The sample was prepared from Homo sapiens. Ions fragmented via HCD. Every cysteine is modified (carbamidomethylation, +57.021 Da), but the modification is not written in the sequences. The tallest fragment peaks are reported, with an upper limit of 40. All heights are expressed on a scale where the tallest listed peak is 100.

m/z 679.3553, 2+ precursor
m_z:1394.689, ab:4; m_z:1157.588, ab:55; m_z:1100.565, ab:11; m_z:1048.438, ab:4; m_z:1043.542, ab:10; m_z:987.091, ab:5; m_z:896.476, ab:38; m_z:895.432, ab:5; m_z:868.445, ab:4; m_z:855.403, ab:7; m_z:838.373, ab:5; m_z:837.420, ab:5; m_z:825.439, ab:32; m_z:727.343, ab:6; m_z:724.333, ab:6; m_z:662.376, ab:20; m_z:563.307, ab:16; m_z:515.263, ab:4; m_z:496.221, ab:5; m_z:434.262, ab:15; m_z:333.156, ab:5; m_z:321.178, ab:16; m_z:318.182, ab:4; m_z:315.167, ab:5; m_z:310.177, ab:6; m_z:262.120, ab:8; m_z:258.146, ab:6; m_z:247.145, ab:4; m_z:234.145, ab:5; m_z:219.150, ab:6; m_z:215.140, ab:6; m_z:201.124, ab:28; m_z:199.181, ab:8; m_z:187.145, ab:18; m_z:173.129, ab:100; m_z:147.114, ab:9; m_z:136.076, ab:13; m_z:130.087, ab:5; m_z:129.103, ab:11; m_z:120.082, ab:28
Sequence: SLGGFAYVEISSK
Match confidence: 0.99
Molecular formula: C62H96N14O20 | Precursor mass error: +2.6 ppm | Protein: Tartrate-resistant acid phosphatase type 5 (ACP5, P13686) | Residues: 288-300 | Precursor neutral mass: 1356.696 Da | Stretches of unproven order: S1-L2
Peak annotations:
mz,ion
120.082,immonium F
129.103,y1-H2O
130.087,y1-NH3
136.076,immonium Y
147.114,y1
173.129,a2
201.124,b2
234.145,y2
258.146,b3
262.120,int GGF
315.167,b4
321.178,y3
333.156,int GGFA
434.262,y4
515.263,b6-H2O
563.307,y5
662.376,y6
825.439,y7
896.476,y8
1043.542,y9
1100.565,y10
1157.588,y11